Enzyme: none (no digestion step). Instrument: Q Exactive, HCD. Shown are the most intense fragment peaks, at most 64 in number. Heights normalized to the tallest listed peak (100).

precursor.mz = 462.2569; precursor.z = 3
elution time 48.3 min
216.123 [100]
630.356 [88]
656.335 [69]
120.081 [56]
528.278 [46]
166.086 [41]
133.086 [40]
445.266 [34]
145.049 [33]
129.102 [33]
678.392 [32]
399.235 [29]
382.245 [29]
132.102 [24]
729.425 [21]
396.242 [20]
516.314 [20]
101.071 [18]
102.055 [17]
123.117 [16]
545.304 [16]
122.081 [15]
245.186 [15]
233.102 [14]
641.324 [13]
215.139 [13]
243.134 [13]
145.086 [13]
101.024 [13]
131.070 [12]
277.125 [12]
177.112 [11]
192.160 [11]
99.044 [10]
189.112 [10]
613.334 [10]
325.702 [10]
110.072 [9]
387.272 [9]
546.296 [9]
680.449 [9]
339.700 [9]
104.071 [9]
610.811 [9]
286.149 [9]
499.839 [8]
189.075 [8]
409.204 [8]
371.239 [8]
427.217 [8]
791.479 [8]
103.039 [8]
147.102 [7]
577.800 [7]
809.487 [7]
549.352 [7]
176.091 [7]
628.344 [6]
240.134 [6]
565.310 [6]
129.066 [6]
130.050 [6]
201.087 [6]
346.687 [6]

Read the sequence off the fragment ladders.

The 3+ precursor at m/z 462.2569 corresponds to a neutral mass of 1383.749 Da.

y ions, from the C-terminus, starting at water plus a proton (19.018):
y1 132.102: +113.084 = L/I
y3 387.272: +255.170 = a gap, perhaps R + V
y4 516.314: +129.042 = E
y5 630.356: +114.042 = N
y6 729.425: +99.069 = V
Remainder from the last y ion to MH+: 655.33 = residues not identified by this step

From a start of one proton (1.007), the b ions read from the N-terminal end:
b2 286.149: +285.142 = a gap, perhaps E + R, or V + W
b3 399.235: +113.086 = L/I
b4 528.278: +129.043 = E
b5 656.335: +128.057 = Q

Reading, N- to C-terminus: [gap 285.142]LEQVNE[gap 255.170]L (unresolved stretches are given as masses). Each L may be isoleucine.

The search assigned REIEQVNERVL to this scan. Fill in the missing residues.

285.142: RE, 285.144 by calculation
255.170: RV, 255.170 by calculation
The peptide's calculated mass is 1383.747 Da.

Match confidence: 99%
Assignments: {"Imm-Q": 101.071, "Imm-E": 102.055, "y1": 132.102, "b2": 286.149, "a3": 371.239, "y3": 387.272, "b3": 399.235, "y4": 516.314, "b4": 528.278, "b9^2": 577.800, "y5-NH3": 613.334, "a5": 628.344, "y5": 630.356, "b5": 656.335, "y6": 729.425}